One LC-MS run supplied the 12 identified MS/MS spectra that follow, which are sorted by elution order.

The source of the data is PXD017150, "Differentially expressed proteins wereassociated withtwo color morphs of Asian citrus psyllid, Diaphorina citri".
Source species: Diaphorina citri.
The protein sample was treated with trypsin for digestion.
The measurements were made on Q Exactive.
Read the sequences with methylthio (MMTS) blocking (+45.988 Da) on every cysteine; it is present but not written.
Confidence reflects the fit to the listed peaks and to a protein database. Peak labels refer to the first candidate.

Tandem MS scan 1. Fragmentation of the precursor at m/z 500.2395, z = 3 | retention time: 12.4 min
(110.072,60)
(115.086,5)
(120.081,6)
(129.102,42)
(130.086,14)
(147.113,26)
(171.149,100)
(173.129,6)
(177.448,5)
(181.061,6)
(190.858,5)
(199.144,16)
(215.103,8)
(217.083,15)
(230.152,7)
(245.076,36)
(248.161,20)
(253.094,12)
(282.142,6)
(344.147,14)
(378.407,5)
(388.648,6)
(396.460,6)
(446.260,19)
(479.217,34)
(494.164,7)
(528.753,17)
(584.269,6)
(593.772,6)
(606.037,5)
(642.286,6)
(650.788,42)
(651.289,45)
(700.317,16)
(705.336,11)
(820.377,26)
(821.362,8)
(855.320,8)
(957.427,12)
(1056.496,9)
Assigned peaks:
120.08,immonium F
129.10,y1-18
130.09,y1-17
147.11,y1
171.15,a2
199.14,b2
230.15,y2-18
248.16,y2
650.79,y11^2
651.29,y11^2 13C
700.32,y12^2
Peptide matches:
1. VVEQGNQLCFSTK | 0.90
PTMs: only the fixed ones

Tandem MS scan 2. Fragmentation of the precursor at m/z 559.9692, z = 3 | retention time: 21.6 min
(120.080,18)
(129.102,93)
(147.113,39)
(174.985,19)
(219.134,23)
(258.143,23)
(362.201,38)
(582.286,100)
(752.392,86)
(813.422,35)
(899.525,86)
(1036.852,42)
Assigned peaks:
129.10,y1-18
147.11,y1
258.14,y2-17
362.20,y3
582.29,y5
752.39,y7
813.42,b8
Peptide matches:
1. AKVNNASQIGLGYSQK | 0.90
PTMs: none

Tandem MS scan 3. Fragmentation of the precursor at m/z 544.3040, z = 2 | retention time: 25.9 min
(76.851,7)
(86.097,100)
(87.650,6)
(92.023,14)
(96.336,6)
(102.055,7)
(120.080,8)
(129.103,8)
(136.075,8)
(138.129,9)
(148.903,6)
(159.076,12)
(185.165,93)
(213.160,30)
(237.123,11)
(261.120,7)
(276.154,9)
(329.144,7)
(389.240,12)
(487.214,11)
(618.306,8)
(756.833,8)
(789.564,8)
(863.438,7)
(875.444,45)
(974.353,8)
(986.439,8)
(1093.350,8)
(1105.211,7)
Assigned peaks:
86.10,immonium L/I
102.06,immonium E
129.10,y1-18
159.08,int SA
185.17,a2
213.16,b2
276.15,y2
329.14,int VND
389.24,y3
618.31,y5
875.44,y8
Peptide matches:
1. LVSAVNDIEK | 0.90
PTMs: none

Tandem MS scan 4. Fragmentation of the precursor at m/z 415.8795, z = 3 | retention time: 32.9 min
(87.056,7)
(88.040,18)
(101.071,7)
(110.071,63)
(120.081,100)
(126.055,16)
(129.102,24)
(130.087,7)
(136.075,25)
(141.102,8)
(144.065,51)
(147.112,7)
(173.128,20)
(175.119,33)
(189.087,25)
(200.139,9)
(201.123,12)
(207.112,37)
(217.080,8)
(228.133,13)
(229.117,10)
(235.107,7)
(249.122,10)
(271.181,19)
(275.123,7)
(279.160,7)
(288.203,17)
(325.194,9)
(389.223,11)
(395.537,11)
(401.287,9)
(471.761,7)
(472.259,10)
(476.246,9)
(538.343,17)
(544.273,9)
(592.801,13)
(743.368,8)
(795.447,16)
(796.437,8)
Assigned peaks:
88.04,a1
101.07,immonium Q
110.07,immonium H
120.08,immonium F
175.12,y1
189.09,a2
207.11,int SF-28
217.08,b2
235.11,int SF
288.20,y2
325.19,y5-17^2
389.22,y6-18^2
401.29,y3
471.76,y7^2
538.34,y4
795.45,y6
Peptide matches:
1. DTSFEQHILR | 0.99
PTMs: none

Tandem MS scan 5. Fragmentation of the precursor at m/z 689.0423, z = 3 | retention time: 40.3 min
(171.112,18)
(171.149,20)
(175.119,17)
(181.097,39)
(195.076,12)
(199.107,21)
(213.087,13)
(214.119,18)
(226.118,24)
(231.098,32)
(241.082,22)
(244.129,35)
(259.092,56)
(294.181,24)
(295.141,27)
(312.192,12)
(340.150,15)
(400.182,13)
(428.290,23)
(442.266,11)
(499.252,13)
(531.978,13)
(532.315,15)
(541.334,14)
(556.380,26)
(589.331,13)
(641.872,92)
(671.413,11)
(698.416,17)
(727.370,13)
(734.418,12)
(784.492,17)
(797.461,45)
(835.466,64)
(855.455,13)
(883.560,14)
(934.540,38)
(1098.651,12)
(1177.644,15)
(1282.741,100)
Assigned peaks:
171.11,int PT-28
181.10,int PT-18
199.11,int PT
214.12,int VN
231.10,a2
241.08,b2-18
244.13,int DK
259.09,b2
294.18,int PTI-18
312.19,int PTI
340.15,b3-18
400.18,int PSSQ
428.29,y4
499.25,int PSSQV
556.38,y5
641.87,y12^2
671.41,y6
698.42,y13^2
784.49,y7
797.46,y15^2
883.56,y8
1098.65,y10
1282.74,y12
Peptide matches:
1. EEVNPTIPSSQVLDKPLAK | 0.99
PTMs: none

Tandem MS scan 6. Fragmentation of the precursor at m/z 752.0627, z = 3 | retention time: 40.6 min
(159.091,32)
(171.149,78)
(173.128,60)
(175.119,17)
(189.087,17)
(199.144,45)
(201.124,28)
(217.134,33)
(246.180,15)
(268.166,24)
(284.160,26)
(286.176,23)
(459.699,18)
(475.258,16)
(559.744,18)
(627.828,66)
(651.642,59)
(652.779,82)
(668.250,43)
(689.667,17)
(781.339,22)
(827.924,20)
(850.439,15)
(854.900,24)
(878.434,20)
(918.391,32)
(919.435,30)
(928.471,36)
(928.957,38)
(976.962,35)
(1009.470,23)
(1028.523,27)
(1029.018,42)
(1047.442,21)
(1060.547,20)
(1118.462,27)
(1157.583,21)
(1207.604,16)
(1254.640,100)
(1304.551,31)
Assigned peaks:
171.15,a2
199.14,b2
246.18,y2
268.17,b3-18
286.18,b3
627.83,y11^2
928.47,y17^2
1028.52,y19^2
1029.02,y19^2 13C
1060.55,y9
1157.58,y10
1254.64,y11
Peptide matches:
1. VVSLTTGDNLPPHQSGELYVK | 0.90
PTMs: none

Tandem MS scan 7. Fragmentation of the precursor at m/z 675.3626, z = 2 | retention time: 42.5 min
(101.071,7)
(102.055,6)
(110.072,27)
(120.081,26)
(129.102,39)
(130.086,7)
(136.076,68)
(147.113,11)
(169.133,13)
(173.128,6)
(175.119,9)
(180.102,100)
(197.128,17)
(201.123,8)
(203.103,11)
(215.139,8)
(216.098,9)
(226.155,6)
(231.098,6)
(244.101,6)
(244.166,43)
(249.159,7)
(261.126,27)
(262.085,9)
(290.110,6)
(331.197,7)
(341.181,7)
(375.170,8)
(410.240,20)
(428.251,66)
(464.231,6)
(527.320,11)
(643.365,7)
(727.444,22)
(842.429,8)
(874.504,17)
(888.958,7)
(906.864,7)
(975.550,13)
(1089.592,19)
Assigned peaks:
120.08,immonium F
129.10,y1-18
130.09,y1-17
147.11,y1
173.13,int SI-28
197.13,b2-64
201.12,int SI
216.10,int NT
226.16,y2-18
244.17,y2
261.13,b2
262.09,int M(ox)N
331.20,y3
375.17,b3
410.24,y4-18
428.25,y4
527.32,y5
643.37,prec-64^2
874.50,y8
975.55,y9
1089.59,y10
Peptide matches:
1. IM(ox)NTFSIVPSPK | 0.99
PTMs: oxidation on M2

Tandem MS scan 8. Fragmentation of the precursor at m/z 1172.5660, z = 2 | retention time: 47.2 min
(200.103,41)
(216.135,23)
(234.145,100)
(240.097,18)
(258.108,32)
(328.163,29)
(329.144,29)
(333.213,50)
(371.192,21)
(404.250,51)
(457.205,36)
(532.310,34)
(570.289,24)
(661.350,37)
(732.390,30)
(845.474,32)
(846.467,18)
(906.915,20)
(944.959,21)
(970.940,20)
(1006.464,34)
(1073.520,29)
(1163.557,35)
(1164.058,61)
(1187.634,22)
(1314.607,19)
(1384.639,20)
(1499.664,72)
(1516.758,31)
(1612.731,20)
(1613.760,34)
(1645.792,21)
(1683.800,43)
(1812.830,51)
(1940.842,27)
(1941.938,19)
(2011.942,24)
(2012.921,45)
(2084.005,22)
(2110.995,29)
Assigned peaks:
200.10,b2
216.14,y2-18
234.15,y2
240.10,int QE-18
258.11,int QE
328.16,b3
329.14,int AEQ
333.21,y3
371.19,int QEL
404.25,y4
457.21,b4
532.31,y5
570.29,b5
661.35,y6
732.39,y7
845.47,y8
906.92,b16^2
970.94,b17^2
1006.46,b18^2
1163.56,prec-18^2
1164.06,prec-17^2
1187.63,y11
1384.64,b12
1499.66,b13
1516.76,y14
1612.73,b14
1645.79,y15
1683.80,b15
1812.83,b16
2011.94,b18
2111.00,b19
Peptide matches:
1. AQQELEEAEERADLAEQAVSK | 0.99
PTMs: none

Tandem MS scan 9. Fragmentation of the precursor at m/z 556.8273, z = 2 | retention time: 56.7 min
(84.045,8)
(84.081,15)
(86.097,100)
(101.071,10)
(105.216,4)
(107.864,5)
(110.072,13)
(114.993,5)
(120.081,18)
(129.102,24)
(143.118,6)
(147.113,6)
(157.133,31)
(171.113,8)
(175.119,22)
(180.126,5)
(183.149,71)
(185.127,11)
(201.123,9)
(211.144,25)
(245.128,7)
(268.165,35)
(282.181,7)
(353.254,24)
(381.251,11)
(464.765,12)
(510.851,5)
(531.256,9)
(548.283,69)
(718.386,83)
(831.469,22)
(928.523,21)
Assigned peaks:
84.05,immonium E-18
86.10,immonium L/I
120.08,immonium F
143.12,int IG-28
157.13,a2
171.11,int IG
175.12,y1
183.15,int LP-28
185.13,b2
211.14,int LP
245.13,int PF
268.17,int PIG
282.18,b3
381.25,int LPIG
464.77,y8^2
531.26,y4-17
548.28,y4
718.39,y6
831.47,y7
928.52,y8
Peptide matches:
1. ALPIGIPFER | 0.99
PTMs: none

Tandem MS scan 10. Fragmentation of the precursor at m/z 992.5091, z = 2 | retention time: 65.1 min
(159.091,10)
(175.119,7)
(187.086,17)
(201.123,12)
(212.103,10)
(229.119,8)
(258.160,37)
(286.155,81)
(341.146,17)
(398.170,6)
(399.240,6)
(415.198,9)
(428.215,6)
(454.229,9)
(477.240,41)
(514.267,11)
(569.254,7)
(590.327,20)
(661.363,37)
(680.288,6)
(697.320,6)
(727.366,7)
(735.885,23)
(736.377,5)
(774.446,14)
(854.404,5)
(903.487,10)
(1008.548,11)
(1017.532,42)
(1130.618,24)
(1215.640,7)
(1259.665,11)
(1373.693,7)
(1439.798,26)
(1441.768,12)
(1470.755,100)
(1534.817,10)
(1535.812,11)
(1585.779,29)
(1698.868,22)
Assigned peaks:
159.09,immonium W
175.12,y1
201.12,int LD-28
212.10,int PN
229.12,int LD
258.16,a2
286.16,b2
341.15,int PNE
399.24,b3
415.20,int WLD
428.22,int NEIA
454.23,int PNEI
477.24,y4
514.27,b4
590.33,y5
661.36,y6
727.37,y13-17^2
735.89,y13^2
774.45,y7
854.40,b7
903.49,y8
1017.53,y9
1130.62,y10
1259.67,y11
1373.69,y12
1470.76,y13
1585.78,y14
1698.87,y15
Peptide matches:
1. VWLDPNEINEIAITNSR | 0.99
PTMs: none

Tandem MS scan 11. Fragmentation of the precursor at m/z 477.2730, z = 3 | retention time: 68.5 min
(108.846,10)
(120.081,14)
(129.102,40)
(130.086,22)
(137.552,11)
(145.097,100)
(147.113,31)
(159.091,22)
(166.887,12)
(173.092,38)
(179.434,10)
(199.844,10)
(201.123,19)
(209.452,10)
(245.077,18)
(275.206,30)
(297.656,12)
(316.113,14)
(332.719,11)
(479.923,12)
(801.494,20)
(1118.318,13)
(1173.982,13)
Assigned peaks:
129.10,y1-18
130.09,y1-17
145.10,a2
147.11,y1
159.09,immonium W
173.09,b2
245.08,int ED
275.21,y2
316.11,int AED
801.49,y6
Peptide matches:
1. TAEDIVNWLLKK | 0.90
PTMs: none

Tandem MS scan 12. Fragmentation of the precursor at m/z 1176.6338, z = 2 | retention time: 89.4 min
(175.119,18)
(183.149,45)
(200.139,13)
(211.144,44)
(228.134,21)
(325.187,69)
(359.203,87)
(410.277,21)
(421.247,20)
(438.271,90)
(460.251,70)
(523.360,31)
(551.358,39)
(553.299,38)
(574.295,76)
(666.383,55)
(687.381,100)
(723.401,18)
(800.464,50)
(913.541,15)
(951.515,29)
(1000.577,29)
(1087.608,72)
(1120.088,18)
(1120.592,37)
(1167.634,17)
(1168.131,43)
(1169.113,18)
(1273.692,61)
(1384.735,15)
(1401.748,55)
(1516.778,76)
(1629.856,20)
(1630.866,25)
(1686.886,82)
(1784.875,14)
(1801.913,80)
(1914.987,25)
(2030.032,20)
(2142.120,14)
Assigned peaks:
175.12,y1
183.15,a2
200.14,int LN-28
211.14,b2
228.13,int LN
325.19,int PLN
359.20,y3
410.28,a4
421.25,b4-17
438.27,b4
460.25,y4
523.36,a5
551.36,b5
553.30,int PLNID
574.30,y5
666.38,b6
687.38,y6
723.40,b7
800.46,y7
913.54,y8
951.52,b9
1000.58,y9
1087.61,y10
1120.09,y20^2
1120.59,y20^2 13C
1167.63,prec-18^2
1168.13,prec-18^2 13C
1273.69,y11
1384.74,y12-17
1401.75,y12
1516.78,y13
1629.86,y14
1630.87,y14 13C
1686.89,y15
1784.88,y16-17
1801.91,y16
1914.99,y17
2142.12,y19
Peptide matches:
1. LPLNIDGLDQWSSLLLNTPSR | 0.99
PTMs: none